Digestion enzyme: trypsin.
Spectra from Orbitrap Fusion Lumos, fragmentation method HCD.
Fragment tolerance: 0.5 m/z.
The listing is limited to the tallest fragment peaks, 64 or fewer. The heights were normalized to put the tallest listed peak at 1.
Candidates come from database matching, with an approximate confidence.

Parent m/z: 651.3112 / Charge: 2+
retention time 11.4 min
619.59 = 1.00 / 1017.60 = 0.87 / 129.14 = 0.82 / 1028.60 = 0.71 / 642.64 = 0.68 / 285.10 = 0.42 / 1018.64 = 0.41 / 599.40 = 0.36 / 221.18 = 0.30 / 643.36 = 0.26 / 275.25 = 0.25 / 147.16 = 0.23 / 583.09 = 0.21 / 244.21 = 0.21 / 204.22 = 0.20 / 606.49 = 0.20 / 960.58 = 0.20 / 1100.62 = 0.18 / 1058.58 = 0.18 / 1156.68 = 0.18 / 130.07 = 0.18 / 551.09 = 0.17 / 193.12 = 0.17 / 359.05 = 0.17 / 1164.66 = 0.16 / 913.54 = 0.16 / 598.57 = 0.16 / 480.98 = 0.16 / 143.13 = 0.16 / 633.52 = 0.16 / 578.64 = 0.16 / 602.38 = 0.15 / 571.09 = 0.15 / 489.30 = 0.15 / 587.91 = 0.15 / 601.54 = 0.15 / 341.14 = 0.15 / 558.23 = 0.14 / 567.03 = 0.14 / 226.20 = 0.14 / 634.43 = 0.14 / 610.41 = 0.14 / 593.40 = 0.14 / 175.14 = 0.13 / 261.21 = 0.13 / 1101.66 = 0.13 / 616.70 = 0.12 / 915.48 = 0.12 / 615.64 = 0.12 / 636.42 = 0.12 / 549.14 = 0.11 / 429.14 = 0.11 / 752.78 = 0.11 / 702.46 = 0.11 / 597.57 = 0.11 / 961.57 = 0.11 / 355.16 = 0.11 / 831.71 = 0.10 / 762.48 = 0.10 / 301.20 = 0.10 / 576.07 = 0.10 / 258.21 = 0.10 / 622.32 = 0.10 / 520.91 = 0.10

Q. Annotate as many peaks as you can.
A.
- 147.16: y1 +K
- 244.21: y2 +P
- 301.20: y3 +G
- 489.30: y5 +ST
- 762.48: y8 +SSV
- 960.58: y10 +PT
- 480.98: y10(2+)
- 1017.60: y11 +G
- 1164.66: y12 +M[Oxidation]
- 583.09: y12(2+)
- 285.10: b2 +HM[Oxidation]
- 1058.58: b11
- 129.14: y1-H2O
- 226.20: y2-H2O
- 642.64: parent-H2O(2+)
- 961.57: y10+i
- 1018.64: y11+i

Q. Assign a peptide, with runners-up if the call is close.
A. HM[Oxidation]GPTSSVSTGPK
Probability correct: 99%

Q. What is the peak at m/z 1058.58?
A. At m/z 1058.58 the ion is b11, which denotes the first 11 residues (HMGPTSSVSTG), charge 1+.

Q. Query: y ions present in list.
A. y1, y2, y3, y5, y8, y10, y11 and y12.

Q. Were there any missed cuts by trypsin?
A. Count: 0.

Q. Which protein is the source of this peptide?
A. MAM and LDL-receptor class A domain-containing protein 1-like (A0A913XHN7), residues 2302 to 2314.